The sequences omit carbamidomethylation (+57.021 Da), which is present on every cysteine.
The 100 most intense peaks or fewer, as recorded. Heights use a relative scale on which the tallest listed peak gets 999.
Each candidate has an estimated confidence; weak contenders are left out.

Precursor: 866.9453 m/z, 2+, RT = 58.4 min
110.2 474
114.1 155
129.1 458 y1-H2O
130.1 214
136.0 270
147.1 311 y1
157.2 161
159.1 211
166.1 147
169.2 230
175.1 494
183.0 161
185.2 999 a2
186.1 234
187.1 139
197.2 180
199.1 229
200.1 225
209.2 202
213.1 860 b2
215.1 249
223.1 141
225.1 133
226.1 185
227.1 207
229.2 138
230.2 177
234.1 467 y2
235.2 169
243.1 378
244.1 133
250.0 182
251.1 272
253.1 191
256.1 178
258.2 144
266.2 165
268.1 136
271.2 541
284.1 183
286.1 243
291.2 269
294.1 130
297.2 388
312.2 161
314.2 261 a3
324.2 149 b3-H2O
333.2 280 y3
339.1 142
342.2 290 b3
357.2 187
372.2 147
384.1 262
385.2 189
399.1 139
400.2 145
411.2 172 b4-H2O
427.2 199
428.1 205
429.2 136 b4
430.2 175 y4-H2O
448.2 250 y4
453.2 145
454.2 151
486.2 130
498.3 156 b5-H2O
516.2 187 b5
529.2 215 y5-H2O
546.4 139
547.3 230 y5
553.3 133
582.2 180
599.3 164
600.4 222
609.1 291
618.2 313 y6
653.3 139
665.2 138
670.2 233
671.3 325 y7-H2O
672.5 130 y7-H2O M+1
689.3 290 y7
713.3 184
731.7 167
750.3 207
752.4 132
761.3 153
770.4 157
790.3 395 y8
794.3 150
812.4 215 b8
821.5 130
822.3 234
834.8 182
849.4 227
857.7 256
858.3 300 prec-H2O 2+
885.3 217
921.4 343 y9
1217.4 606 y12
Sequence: VLESSPAQMTAAVDVSK, probability 0.99
PTMs: none; Theoretical neutral mass: 1731.8713 Da; Explained intensity: 36%; Cleavages seen: 13 of 16; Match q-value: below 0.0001; Measured neutral mass: 1731.876 Da

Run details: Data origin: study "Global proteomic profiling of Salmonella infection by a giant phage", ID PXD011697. The sample derives from Salmonella phage SPN3US. The sample: material: cells; medium: M9CA medium with glucose. Peptides were generated by digestion with trypsin. Note that the instrument was Orbitrap Fusion Lumos. Fragment m/z values are accurate only to about 0.5.